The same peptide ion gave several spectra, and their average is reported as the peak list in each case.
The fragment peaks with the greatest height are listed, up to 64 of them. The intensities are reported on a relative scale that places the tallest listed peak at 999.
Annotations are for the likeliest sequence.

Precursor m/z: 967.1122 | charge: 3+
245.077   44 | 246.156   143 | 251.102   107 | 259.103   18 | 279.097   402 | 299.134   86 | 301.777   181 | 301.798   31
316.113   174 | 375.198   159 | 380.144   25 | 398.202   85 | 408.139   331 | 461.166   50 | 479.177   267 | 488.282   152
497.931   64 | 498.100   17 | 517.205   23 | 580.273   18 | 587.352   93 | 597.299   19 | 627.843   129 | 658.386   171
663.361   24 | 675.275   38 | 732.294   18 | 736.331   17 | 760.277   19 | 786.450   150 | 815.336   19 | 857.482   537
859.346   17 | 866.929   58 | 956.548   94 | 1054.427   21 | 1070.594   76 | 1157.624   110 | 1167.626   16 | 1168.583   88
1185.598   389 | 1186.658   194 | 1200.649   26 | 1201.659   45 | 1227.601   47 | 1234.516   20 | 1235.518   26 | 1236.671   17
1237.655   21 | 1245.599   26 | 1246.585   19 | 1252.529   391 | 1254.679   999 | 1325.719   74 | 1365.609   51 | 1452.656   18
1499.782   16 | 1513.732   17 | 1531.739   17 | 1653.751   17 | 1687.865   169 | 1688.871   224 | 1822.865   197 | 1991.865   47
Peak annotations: y2 = 246.156, y3 = 375.198, y4 = 488.282, y5 = 587.352, y6 = 658.386, y7 = 786.450, y8 = 857.482, y9 = 956.548, y10 = 1070.594, y11 = 1157.624, y12 = 1254.679, y12(2+) = 627.843, y13 = 1325.719, y13(2+) = 663.361, y16(2+) = 866.929, y12-H2O = 1236.671, y12-NH3 = 1237.655, DE internal = 245.077, YD-CO internal = 251.102, YD internal = 279.097, PSN internal = 299.134, DEA internal = 316.113, PSNV internal = 398.202, YDE internal = 408.139, YDEA internal = 479.177, PSNVAQ internal = 597.299
Top candidate: ASY(+79.97)TM(+15.99)EFLKYDEAPSNVAQAVIEAR, unlikely, 35%; alternatively ASYT(+79.97)M(+15.99)EFLKYDEAPSNVAQAVIEAR, unlikely, 35%; alternatively AS(+79.97)YTM(+15.99)EFLKYDEAPSNVAQAVIEAR, unlikely, 20%; alternatively ASYTM(+15.99)EFLKY(+79.97)DEAPSNVAQAVIEAR, unlikely, 5%
The doubt is over which residue is modified.
Protein: Elongation factor G (fusA, P0A6M8) | Location: 678-702

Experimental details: The sample was taken from Escherichia coli. Fragmentation was done with HCD.